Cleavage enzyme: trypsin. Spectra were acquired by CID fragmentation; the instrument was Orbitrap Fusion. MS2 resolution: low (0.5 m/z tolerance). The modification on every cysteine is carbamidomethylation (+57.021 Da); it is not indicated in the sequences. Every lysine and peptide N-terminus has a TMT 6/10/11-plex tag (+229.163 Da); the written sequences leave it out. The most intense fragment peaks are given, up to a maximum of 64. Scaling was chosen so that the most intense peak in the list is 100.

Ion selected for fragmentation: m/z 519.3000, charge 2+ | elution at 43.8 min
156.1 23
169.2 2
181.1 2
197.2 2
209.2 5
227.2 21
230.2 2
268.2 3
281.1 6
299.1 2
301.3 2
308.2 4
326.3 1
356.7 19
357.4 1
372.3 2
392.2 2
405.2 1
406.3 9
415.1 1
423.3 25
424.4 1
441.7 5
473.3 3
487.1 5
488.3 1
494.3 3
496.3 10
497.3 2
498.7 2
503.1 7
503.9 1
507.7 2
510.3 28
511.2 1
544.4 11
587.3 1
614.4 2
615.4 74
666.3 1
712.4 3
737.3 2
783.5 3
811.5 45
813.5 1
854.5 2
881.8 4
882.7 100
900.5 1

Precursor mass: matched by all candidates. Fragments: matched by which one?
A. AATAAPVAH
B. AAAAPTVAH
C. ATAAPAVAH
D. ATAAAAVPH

Answer A: AATAAPVAH. The counts of b and y ions that match are 15 for A, 10 for B, 11 for C and 9 for D.

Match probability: 99%
Marked peaks: 156.1 [y1], 209.2 [y2-H2O], 227.2 [y2], 301.3 [b1], 308.2 [y3-H2O], 326.3 [y3], 372.3 [b2], 423.3 [y4], 424.4 [y4+i], 473.3 [b3], 494.3 [y5], 510.3 [precursor-H2O(2+)], 544.4 [b4], 615.4 [b5], 712.4 [b6], 783.5 [a7], 811.5 [b7], 854.5 [a8], 882.7 [b8]